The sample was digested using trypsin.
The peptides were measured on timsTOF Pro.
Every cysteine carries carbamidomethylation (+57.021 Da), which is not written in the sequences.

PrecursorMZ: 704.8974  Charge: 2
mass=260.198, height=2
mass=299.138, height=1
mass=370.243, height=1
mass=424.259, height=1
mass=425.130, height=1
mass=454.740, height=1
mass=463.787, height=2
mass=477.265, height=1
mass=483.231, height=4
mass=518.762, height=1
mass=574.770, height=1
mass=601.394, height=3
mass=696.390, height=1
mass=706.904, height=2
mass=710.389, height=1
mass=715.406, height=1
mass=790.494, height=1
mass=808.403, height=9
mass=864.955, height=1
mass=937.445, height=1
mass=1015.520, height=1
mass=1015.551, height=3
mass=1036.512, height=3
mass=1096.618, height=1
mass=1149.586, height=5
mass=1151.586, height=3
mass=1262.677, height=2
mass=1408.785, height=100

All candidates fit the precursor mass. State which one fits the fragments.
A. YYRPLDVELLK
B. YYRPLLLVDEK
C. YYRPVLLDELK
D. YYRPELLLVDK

Which one? A, YYRPLDVELLK. Counting the matched b and y ions gives 9 for A, 3 for B, 5 for C and 3 for D.

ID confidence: 98%
Marked peaks: 1408.785: precursor, 808.403: b6, 1149.586: b9, 483.231: b3, 601.394: y5, 1036.512: b8, 1262.677: b10, 260.198: y2, 463.787: y8²⁺, 696.390: precursor-NH3²⁺, 299.138: a2, 518.762: b8²⁺